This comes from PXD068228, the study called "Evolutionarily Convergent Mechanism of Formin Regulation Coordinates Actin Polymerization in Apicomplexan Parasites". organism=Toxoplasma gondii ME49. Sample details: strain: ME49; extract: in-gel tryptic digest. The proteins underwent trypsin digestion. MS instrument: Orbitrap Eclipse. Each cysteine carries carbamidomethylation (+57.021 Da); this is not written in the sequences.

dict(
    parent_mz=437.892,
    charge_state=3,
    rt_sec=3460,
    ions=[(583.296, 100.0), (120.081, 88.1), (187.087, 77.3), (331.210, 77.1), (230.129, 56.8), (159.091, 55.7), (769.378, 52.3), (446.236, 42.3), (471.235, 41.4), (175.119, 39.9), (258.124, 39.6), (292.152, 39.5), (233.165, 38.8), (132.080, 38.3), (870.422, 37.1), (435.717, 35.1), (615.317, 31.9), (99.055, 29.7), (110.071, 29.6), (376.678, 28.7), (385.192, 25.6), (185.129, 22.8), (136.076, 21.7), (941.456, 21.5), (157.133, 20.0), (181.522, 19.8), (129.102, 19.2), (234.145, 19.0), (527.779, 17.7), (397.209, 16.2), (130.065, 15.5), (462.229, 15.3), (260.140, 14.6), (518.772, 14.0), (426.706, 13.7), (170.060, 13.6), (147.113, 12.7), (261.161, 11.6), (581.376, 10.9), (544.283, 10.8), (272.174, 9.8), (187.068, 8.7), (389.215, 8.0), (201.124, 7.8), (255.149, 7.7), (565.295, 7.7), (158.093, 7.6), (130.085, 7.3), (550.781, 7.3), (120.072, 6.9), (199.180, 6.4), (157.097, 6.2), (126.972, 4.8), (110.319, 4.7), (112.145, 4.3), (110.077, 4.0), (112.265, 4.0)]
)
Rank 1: AWLATWHDGVR
Assignment confidence: 99%
Not ruled out: none close
Elemental formula: C61H86N18O15
Theoretical neutral mass: 1310.6520 Da
Explained intensity: 60%
Taxon: Toxoplasma gondii
Precursor neutral mass: 1310.654 Da
Peak labels: 175.119 -> y1 | 331.210 -> y3 | 446.236 -> y4 | 583.296 -> y5 | 292.152 -> y5(2+) | 769.378 -> y6 | 385.192 -> y6(2+) | 870.422 -> y7 | 435.717 -> y7(2+) | 941.456 -> y8 | 471.235 -> y8(2+) | 527.779 -> y9(2+) | 258.124 -> b2 | 158.093 -> y1-NH3 | 376.678 -> y6-NH3(2+) | 426.706 -> y7-H2O(2+) | 462.229 -> y8-H2O(2+) | 518.772 -> y9-H2O(2+) | 230.129 -> a2 | 129.102 -> GV-CO internal | 157.097 -> GV internal | 157.133 -> LA-CO internal | 185.129 -> LA internal | 110.071 -> H immonium | 159.091 -> W immonium